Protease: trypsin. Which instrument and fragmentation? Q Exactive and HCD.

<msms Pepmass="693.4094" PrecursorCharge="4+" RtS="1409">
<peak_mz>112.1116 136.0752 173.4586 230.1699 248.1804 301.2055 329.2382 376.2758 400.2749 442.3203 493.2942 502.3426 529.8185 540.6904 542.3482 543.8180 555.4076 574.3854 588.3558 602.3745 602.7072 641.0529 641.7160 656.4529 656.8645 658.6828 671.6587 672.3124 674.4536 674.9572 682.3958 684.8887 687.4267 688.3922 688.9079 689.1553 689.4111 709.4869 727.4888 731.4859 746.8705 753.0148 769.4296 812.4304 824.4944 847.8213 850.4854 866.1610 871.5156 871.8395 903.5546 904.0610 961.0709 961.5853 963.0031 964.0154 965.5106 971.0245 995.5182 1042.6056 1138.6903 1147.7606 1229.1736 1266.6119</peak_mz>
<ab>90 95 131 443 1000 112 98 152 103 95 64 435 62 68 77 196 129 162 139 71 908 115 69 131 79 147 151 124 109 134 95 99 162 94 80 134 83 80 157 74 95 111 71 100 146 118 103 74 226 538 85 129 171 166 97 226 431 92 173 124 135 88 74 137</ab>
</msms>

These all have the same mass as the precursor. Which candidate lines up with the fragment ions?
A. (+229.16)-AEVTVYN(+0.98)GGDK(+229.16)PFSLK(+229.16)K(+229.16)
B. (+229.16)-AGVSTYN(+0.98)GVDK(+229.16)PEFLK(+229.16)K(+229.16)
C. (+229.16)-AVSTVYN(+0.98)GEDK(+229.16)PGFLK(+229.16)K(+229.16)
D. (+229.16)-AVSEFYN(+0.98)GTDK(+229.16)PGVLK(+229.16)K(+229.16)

(C)
Matches (b and y ions) = 3 for A, 3 for B, 20 for C and 4 for D.

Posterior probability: 98%
Marked peaks:
- 602.7072: y10^3
- 230.1699: tag ion
- 502.3426: y7^3
- 965.5106: b7
- 961.0709: y11^2
- 574.3854: y6^2
- 687.4267: b5
- 376.2758: y1
- 588.3558: b4
- 1266.6119: b10
- 689.1553: prec-NH3^4
- 904.0610: y10^2 M+1
- 1042.6056: y12^2
- 641.0529: y11^3
- 301.2055: b1
- 753.0148: y7^2
- 850.4854: b6
- 400.2749: b2
- 812.4304: b11^2
- 963.0031: b14^2
- 136.0752: immonium Y
- 1147.7606: y6
- 903.5546: y10^2
- 689.4111: prec-NH3^4 M+1
- 688.9079: prec-H2O^4
- 540.6904: y8^3